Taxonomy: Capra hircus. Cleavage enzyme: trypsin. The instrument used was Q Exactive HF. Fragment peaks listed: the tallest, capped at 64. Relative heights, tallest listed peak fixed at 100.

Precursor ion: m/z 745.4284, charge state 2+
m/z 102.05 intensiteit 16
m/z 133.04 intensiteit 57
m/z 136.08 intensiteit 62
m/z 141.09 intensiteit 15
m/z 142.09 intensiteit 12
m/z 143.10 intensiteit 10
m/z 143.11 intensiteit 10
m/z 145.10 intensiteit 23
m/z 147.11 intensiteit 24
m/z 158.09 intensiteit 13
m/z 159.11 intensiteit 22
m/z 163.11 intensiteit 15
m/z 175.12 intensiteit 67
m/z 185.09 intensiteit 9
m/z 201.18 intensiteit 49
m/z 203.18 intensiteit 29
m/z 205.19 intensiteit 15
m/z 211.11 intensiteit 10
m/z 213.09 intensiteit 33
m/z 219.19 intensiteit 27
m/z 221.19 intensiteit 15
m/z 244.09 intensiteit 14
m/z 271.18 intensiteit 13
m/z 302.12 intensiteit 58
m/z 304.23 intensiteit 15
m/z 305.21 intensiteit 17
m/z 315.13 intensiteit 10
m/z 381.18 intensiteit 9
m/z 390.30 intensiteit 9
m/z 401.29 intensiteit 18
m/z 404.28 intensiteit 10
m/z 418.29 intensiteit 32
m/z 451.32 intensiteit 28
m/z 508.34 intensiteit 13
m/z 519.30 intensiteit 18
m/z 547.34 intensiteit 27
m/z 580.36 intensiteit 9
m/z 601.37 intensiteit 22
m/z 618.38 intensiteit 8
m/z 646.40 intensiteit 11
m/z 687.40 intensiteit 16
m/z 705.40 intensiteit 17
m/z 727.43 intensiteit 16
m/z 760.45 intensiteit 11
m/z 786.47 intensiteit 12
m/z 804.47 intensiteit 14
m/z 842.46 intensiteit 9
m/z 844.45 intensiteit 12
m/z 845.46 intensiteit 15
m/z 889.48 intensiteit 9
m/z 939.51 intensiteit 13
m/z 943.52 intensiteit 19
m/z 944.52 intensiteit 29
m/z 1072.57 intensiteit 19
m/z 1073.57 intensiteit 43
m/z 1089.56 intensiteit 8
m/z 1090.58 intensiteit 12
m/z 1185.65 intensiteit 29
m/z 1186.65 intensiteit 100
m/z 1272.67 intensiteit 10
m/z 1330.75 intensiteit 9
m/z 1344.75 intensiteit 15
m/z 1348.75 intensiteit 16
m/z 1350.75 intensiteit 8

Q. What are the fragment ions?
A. Imm-E (102.05); y_1-NH3+ (158.09); y_1+ (175.12); y_2-NH3+ (271.18); int NEA (315.13); a_1+ (390.30); y_3+ (401.29); b_1+ (418.29); b_2+ (547.34); y_5+ (601.37); b_3+ (646.40); b_4+ (760.45); y_7+ (844.45); b_5+ (889.48); y_8+ (943.52); y_9+ (1072.57); b_7+ (1089.56); b_8-NH3+ (1185.65)

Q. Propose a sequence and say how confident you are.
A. [iTRAQ8plex]-LEVNEAELLR
P(correct): 0.99

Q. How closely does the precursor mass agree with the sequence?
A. Theoretical m/z 745.4300; mass error -2.2 ppm.

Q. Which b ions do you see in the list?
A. b1, b2, b3, b4, b5 and b7.

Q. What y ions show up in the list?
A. y1, y3, y5, y7, y8 and y9.

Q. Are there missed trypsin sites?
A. None present.